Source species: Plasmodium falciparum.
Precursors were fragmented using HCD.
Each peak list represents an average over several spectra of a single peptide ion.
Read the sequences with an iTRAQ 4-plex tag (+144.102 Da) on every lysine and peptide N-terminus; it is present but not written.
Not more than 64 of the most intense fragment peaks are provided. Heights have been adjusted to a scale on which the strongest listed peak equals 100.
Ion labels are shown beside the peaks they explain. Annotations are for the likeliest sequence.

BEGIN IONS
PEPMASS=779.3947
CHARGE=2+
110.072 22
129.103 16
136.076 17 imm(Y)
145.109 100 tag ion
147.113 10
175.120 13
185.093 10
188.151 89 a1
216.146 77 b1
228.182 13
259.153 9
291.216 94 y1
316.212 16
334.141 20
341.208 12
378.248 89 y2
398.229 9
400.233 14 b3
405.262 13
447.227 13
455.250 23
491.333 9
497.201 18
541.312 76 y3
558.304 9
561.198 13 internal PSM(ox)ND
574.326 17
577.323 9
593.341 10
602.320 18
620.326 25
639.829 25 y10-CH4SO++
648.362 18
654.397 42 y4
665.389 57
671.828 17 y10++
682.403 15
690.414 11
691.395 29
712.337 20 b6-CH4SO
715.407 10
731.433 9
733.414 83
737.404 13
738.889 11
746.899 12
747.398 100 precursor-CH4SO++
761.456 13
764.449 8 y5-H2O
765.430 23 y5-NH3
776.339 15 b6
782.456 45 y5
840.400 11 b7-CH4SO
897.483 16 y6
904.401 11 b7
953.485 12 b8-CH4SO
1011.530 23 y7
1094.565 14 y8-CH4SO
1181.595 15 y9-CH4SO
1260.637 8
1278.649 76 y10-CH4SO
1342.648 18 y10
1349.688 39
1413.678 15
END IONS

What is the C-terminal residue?
Lysine, i.e. K.

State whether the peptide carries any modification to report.
Yes, it is modified: oxidation on M4.

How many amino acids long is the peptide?
A total of 11 residues.

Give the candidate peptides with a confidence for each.
APSM(ox)NDQLYSK, near certain